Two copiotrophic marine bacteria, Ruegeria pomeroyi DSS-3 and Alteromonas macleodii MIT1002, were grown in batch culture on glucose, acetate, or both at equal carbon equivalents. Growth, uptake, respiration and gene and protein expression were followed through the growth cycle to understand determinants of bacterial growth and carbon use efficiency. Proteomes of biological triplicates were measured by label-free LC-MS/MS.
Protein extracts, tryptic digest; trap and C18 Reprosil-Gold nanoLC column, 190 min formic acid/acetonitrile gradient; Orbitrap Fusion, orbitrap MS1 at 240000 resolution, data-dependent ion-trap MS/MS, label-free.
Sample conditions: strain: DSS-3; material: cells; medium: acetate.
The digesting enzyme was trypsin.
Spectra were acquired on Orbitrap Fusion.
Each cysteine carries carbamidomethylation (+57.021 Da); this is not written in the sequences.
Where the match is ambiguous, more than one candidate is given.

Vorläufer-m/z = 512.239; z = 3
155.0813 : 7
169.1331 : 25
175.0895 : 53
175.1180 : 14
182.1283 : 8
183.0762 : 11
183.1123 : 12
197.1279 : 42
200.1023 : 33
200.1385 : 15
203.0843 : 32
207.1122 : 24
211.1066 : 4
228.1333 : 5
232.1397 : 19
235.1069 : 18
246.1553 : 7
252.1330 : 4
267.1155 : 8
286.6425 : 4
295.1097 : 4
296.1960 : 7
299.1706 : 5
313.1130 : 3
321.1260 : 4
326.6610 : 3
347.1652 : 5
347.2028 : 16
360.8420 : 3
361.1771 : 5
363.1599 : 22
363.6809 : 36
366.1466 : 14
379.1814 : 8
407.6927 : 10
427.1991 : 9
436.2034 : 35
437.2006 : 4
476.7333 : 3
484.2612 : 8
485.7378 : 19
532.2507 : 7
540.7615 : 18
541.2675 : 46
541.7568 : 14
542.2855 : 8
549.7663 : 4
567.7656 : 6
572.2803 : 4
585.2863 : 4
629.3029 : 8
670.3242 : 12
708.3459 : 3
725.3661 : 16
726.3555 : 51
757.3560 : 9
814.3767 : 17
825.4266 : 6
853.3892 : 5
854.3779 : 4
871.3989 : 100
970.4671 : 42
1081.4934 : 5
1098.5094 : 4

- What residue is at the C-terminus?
  It is arginine (R).

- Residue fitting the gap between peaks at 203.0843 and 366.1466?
  Peak-to-peak difference 163.0623; matches tyrosine (Y), residue mass 163.0633.

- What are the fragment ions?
  a2 at 175.0895, y1 at 175.1180, int(AQ) at 200.1023, int(QV-CO) at 200.1385, b2 at 203.0843, int(YA-CO) at 207.1122, int(QV) at 228.1333, int(YA) at 235.1069, y2 at 246.1553, int(MY-CO) at 267.1155, int(MY) at 295.1097, int(AQV) at 299.1706, y6-H2O^2+ at 326.6610, y3 at 347.2028, b3 at 366.1466, y7^2+ at 379.1814, y8^2+ at 407.6927, y9-H2O^2+ at 427.1991, y9^2+ at 436.2034, y10-H2O^2+ at 476.7333, y4 at 484.2612, y10^2+ at 485.7378, y11-H2O^2+ at 540.7615, y11^2+ at 549.7663, y12^2+ at 585.2863, y6 at 670.3242, y7 at 757.3560, y8 at 814.3767, y9-H2O at 853.3892, y9-NH3 at 854.3779, y9 at 871.3989, y10 at 970.4671, y11-NH3 at 1081.4934

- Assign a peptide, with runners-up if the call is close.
  AMYAQVGGSEGHTAR, 0.99

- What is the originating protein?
  CBS domain protein (SPO1631, Q5LSY3, Ruegeria pomeroyi), residues 268 to 282.